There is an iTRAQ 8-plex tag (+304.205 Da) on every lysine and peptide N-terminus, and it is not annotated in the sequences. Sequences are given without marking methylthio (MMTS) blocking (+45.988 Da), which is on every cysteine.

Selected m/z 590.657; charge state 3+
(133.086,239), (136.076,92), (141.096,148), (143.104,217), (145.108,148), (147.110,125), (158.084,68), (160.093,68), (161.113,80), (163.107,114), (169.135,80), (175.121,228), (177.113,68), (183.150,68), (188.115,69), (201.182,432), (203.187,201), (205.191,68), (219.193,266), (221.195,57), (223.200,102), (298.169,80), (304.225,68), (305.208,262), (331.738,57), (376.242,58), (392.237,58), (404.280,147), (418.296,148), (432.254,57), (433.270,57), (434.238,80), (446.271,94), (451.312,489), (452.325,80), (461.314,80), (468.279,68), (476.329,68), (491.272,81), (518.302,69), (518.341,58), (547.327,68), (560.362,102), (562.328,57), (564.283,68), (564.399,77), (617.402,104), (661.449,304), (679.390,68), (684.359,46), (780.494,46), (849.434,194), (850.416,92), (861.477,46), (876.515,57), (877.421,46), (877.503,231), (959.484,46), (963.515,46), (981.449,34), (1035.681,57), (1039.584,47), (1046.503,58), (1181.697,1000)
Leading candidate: SGDLGDMEPLK
How sure: good, 90%
Modified residues: only the fixed ones
Molecular formula: C62[13C]14H128N18[15N]2O25S
Theoretical neutral mass: 1768.9491 Da
Backbone bonds with an ion: 6 of 10
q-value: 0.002
From protein: Catenin delta-1 (CTNND1, O60716)
Residues: 920-930
Taxon: Homo sapiens
Annotated peaks: 451.312 -> y1, 661.449 -> y3, 305.208 -> intact tag, 849.434 -> b6, 564.399 -> y2, 564.283 -> b3, 392.237 -> b1

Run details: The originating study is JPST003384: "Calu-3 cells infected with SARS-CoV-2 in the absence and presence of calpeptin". Source organism: Homo sapiens. Sample conditions: strain: Calu-3; material: cells. The proteins had been digested by trypsin. Mass spectrometer: TripleTOF 5600.